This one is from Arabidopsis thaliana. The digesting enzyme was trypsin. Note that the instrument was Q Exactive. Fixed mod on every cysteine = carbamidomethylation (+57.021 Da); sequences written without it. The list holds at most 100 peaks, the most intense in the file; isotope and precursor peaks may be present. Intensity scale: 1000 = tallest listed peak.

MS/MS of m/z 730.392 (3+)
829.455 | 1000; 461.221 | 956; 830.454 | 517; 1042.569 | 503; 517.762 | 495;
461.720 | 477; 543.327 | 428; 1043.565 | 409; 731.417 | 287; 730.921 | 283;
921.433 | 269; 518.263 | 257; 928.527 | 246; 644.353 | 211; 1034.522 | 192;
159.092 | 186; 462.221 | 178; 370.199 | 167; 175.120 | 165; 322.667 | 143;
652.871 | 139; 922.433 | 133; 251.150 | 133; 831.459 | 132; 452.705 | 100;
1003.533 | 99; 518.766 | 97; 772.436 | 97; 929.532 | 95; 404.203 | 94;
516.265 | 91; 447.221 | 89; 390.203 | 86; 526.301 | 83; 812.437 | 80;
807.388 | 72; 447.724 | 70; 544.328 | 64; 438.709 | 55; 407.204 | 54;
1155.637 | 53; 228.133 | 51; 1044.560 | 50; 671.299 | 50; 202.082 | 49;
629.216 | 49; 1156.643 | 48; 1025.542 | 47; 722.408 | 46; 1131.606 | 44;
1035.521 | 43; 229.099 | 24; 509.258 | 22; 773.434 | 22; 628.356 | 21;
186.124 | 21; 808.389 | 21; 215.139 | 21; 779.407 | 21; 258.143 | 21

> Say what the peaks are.
175.120 = y1; 543.327 = y5; 772.436 = y7; 829.455 = y8; 928.527 = y9; 1042.569 = y10; 1155.637 = y11; 251.150 = b2; 516.265 = b4; 322.667 = b5++; 807.388 = b6; 404.203 = b6++; 921.433 = b7; 461.221 = b7++; 1034.522 = b8; 517.762 = b8++; 526.301 = y5-NH3; 812.437 = y8-NH3; 1025.542 = y10-NH3; 370.199 = b3-H2O; 452.705 = b7-NH3++; 509.258 = b8-NH3++; 228.133 = int. NL; 461.720 = b7++ isotope; 462.221 = b7++ 2nd isotope; 518.263 = b8++ isotope; 518.766 = b8++ 2nd isotope; 544.328 = y5 isotope; 773.434 = y7 isotope; 808.389 = b6 isotope; 830.454 = y8 isotope; 831.459 = y8 2nd isotope; 922.433 = b7 isotope; 929.532 = y9 isotope; 1035.521 = b8 isotope; 1043.565 = y10 isotope; 1044.560 = y10 2nd isotope; 1156.643 = y11 isotope

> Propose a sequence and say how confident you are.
{"HLHQQYNLLNVGQTPTGIR": "99%"}

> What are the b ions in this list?
b2, b4, b5, b6, b7 and b8.